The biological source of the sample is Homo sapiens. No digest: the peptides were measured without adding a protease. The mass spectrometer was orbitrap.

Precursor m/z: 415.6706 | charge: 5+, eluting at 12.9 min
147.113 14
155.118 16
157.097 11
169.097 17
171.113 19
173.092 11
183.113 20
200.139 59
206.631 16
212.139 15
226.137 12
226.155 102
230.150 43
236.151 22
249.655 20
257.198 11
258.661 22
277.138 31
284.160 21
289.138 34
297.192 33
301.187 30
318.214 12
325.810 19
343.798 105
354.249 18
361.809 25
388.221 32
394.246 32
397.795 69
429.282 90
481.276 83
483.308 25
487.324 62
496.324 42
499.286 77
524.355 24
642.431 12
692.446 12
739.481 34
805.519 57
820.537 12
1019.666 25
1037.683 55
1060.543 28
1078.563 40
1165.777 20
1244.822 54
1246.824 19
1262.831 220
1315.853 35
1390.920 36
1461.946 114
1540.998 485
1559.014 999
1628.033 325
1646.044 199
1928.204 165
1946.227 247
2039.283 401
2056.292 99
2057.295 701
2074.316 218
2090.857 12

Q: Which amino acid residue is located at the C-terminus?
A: Lysine, symbol K.

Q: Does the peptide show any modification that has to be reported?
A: None.

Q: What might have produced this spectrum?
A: KATKSPAKPKAVKPKAAKPK
P(correct): 99%
Could also be: none close

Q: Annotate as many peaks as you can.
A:
  147.113 y_1
  169.097 internal PA
  171.113 internal AV
  173.092 internal AT
  183.113 b_2-NH3
  200.139 b_2
  206.631 b_4-NH3²⁺
  212.139 internal TK-H2O
  226.155 y_2-H2O
  230.150 internal TK
  249.655 b_5-H2O²⁺
  258.661 b_5²⁺
  284.160 b_3-NH3
  297.192 internal PAK
  301.187 b_3
  354.249 y_3-H2O
  388.221 internal ATKS
  394.246 internal PAKP
  429.282 b_4
  496.324 internal PKAAK
  499.286 b_5-NH3
  524.355 internal PKAVK
  642.431 y_6
  739.481 y_7
  1037.683 y_10
  1165.777 y_11
  1262.831 y_12
  1390.920 y_13
  1559.014 y_15
  1628.033 y_16-H2O
  1646.044 y_16
  1928.204 b_19
  1946.227 y_19
  2074.316 precursor